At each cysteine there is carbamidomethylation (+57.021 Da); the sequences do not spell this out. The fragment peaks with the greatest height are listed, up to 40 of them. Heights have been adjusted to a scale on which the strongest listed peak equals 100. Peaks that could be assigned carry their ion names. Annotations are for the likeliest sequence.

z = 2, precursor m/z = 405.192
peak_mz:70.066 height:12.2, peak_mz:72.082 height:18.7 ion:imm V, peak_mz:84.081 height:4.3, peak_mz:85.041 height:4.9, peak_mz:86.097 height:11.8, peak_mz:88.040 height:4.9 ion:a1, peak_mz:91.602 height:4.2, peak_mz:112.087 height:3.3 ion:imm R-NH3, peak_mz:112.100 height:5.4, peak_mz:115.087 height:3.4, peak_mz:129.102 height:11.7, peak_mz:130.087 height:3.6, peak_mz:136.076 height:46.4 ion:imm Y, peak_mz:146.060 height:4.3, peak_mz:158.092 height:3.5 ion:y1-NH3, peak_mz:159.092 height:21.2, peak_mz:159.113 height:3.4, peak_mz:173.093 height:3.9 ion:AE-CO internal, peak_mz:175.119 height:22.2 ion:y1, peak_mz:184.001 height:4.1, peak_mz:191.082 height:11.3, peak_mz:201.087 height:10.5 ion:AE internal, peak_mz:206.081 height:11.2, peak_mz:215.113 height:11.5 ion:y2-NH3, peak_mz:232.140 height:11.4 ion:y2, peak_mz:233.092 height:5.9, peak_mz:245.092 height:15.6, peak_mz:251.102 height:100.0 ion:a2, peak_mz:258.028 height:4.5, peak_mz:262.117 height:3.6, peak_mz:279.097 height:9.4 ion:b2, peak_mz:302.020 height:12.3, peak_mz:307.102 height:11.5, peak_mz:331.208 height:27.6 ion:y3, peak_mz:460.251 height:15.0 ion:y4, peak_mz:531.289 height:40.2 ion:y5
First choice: DYAEVGR - 99%
Modifications: none; Molecular formula: C34H52N10O13; From protein: Haptoglobin (HP, P00738); Protein positions: 271-277

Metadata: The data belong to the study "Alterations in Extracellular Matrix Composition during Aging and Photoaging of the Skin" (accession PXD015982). This sample is of Homo sapiens origin. Conditions of this sample: material: skin, forearm (sun-exposed); extract: cellular fraction (NaCl/CHAPS). The proteins were cleaved with trypsin. Spectra were acquired on LTQ Orbitrap Velos.